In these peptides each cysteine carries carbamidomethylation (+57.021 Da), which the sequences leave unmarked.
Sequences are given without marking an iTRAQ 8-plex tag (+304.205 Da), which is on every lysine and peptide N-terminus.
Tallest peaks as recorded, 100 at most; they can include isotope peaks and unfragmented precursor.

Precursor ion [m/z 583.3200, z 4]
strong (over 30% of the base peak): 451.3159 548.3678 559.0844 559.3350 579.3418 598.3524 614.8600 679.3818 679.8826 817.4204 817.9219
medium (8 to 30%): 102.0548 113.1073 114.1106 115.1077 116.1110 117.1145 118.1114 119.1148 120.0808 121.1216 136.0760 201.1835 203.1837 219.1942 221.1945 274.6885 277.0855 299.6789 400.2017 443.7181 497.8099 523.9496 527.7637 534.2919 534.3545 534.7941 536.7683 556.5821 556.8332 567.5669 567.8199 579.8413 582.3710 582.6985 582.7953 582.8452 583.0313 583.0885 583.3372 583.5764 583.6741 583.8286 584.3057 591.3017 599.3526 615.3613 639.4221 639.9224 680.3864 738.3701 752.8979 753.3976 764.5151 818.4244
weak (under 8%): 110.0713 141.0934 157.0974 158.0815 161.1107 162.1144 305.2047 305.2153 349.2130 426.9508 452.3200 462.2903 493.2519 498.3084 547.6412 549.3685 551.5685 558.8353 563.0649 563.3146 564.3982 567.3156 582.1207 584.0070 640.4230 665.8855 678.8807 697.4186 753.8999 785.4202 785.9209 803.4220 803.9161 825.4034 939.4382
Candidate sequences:
#1 KGEAYAEM[Oxidation]EVM[Oxidation]K (prob. 0.99)
Calculated monoisotopic mass: 2329.2426 Da
Precursor mass error: +3.6 ppm
Neutral mass: 2329.251 Da
Residues whose order the peaks leave open: K1-E3
Peak annotations: 451.32 is y1+; 598.35 is y2+; 299.68 is y2++; 697.42 is y3+; 349.21 is y3++; 462.29 is b3++; 497.81 is b4++; 579.34 is b5++; 614.86 is b6++; 679.38 is b7++; 752.90 is b8++; 817.42 is b9++; 534.35 is y2-CH4SO+; 567.32 is parent-CH4SO++++; 102.05 is E immonium; 136.08 is Y immonium; 305.22 is intact tag; 113.11 is reporter ion; 114.11 is reporter ion; 115.11 is reporter ion; 116.11 is reporter ion; 117.11 is reporter ion; 118.11 is reporter ion; 119.11 is reporter ion; 121.12 is reporter ion; 452.32 is y1+ 13C; 498.31 is b4++ 13C; 567.57 is parent-CH4SO++++ 13C; 567.82 is parent-CH4SO++++ 13C2; 579.84 is b5++ 13C; 599.35 is y2+ 13C; 615.36 is b6++ 13C; 679.88 is b7++ 13C; 680.39 is b7++ 13C2; 753.40 is b8++ 13C; 753.90 is b8++ 13C2; 817.92 is b9++ 13C; 818.42 is b9++ 13C2

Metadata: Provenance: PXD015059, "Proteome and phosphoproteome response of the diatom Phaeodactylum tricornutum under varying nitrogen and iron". The origin of the sample is Phaeodactylum tricornutum. Sample conditions: material: cells; fraction: fraction 3. The peptides were measured on LTQ Orbitrap Velos.